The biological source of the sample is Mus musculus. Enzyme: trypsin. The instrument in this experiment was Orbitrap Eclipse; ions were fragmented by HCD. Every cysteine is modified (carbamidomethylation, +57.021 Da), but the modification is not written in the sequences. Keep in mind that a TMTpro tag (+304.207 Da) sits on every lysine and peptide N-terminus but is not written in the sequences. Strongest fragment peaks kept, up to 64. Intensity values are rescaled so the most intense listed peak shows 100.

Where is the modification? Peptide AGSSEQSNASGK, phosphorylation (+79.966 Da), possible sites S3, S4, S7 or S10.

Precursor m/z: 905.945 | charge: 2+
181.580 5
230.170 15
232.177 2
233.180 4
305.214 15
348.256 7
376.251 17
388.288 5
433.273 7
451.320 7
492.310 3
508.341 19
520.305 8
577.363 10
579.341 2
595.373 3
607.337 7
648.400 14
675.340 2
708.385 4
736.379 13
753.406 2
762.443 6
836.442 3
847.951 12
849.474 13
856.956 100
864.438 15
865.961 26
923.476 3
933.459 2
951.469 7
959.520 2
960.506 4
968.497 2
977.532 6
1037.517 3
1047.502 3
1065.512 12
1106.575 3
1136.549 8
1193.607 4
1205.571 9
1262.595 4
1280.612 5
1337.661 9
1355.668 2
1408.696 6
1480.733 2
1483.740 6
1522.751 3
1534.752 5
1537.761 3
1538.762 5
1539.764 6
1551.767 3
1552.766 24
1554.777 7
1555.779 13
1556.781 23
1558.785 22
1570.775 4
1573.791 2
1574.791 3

The location is S10: AGSSEQSNAS(ph)GK. Checked against b7+ at 951.469, b8+ at 1065.512 and b9+ at 1136.549: S10 fits, no fit for S7. Ion(s) b5+ at 736.379, b6+ at 864.438 and b8+ at 1065.512: match for S10, no match for S4. A fit to b5+ at 736.379, b6+ at 864.438 and b8+ at 1065.512 is obtained with S10 and not with S3.

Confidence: very strong, 99%
Peak labels: 305.214 whole tag; 348.256 a1+; 376.251 b1+; 433.273 b2+; 451.320 y1+; 492.310 a3+; 508.341 y2+; 520.305 b3+; 577.363 y3-H3PO4+; 579.341 a4+; 607.337 b4+; 648.400 y4-H3PO4+; 675.340 y3+; 708.385 a5+; 736.379 b5+; 762.443 y5-H3PO4+; 836.442 a6+; 849.474 y6-H3PO4+; 856.956 precursor-H3PO4++; 864.438 b6+; 923.476 a7+; 933.459 b7-H2O+; 951.469 b7+; 977.532 y7-H3PO4+; 1037.517 a8+; 1047.502 b8-H2O+; 1065.512 b8+; 1106.575 y8-H3PO4+; 1136.549 b9+; 1193.607 y9-H3PO4+; 1205.571 b10-H3PO4+; 1262.595 b11-H3PO4+; 1337.661 y11-H3PO4+